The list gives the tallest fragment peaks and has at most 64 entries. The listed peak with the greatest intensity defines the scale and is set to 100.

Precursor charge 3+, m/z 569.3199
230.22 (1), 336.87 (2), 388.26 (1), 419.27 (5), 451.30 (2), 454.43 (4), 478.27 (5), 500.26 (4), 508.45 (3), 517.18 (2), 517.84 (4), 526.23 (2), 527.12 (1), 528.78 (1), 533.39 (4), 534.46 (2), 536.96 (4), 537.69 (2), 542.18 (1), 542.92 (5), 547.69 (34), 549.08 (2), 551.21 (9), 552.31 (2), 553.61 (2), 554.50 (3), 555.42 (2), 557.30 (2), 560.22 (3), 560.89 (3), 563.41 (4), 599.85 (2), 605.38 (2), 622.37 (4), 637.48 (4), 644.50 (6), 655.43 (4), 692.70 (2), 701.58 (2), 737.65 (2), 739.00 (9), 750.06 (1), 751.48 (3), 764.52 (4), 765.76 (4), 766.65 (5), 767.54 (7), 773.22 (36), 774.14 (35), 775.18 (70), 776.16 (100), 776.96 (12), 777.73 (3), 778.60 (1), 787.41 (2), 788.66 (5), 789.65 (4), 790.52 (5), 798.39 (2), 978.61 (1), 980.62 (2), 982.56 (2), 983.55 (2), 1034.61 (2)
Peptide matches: {"(tmtpro)-NPRPGEENGK(tmtpro)": "90%"}
Modifications: a TMTpro tag on the N-terminus and a TMTpro tag on K10 | Molecular formula: C60[13C]14H122N18[15N]4O23 | Calculated monoisotopic mass: 1704.9404 Da | Share of listed intensity explained: 8% | Backbone bonds with an ion: 6 of 9 | Protein: Guanylate kinase (GUK1, Q16774) | Order not fixed by the main ion series: P2-R3, P4-E6
Assigned peaks:
m/z 451.30: y1 +K(tmtpro)
m/z 508.45: y2 +G
m/z 622.37: y3 +N
m/z 1034.61: y7
m/z 517.84: y7^2
m/z 419.27: b1 +(tmtpro)-N
m/z 478.27: b6^2
m/z 542.92: b7^2 +E
m/z 605.38: y3-NH3
m/z 655.43: b3-NH3

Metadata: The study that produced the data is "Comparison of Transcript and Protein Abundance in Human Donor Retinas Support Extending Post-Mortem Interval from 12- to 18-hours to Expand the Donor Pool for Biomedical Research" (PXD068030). Taxon: Homo sapiens. Recorded for this sample: material: retina (macular punch inferior to fovea); mixed in multiplex: post-mortem interval 12 h and 18 h, 7 donors; fraction: high pH fraction 22% acetonitrile. The proteins underwent trypsin digestion. The instrument was Orbitrap Eclipse, and the fragmentation method was CID. Fragment masses are of low resolution, good to about 0.5 m/z.